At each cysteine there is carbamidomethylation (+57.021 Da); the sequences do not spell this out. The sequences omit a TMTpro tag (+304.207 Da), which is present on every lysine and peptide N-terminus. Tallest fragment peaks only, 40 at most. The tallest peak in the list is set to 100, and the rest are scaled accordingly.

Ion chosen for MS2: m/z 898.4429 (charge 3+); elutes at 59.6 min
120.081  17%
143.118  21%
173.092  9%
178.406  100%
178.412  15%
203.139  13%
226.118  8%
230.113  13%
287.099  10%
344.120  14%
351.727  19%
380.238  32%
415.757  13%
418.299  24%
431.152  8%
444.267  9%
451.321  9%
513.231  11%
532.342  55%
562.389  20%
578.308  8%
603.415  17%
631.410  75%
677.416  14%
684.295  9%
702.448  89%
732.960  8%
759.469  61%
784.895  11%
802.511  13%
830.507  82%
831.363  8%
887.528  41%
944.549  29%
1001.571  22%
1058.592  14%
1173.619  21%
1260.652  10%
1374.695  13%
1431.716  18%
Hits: {"LNVAGAGGGGDSGGGPGAATDGNFTAGLA": 0.99}
Modifications: only the fixed ones
Formula: C106[13C]7H178N32[15N]2O42
Calculated mass: 2692.3013 Da
Cleavages seen: 15 of 28
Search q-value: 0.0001
From protein: Zinc finger and BTB domain-containing protein 7A (ZBTB7A, O95365)
Location: 556-584
Species: Homo sapiens
Neutral mass: 2692.307 Da
Order not shown by the fragments: P16-G27, L28-A29
What each peak is:
120.08,immonium F
173.09,internal-AT
203.14,y2
226.12,internal-PGA
230.11,internal-TAG
287.10,internal-DGN
418.30,b1
513.23,internal-PGAATD
532.34,b2
603.42,a3
631.41,b3
702.45,b4
759.47,b5
802.51,a6
830.51,b6
887.53,b7
944.55,b8
1001.57,b9
1058.59,b10
1173.62,b11
1260.65,b12
1374.70,b14
1431.72,b15

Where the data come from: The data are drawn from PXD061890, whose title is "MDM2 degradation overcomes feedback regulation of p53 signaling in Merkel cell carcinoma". Taxonomy: Homo sapiens. The sample was digested using trypsin. These are HCD spectra acquired on Orbitrap Fusion Lumos.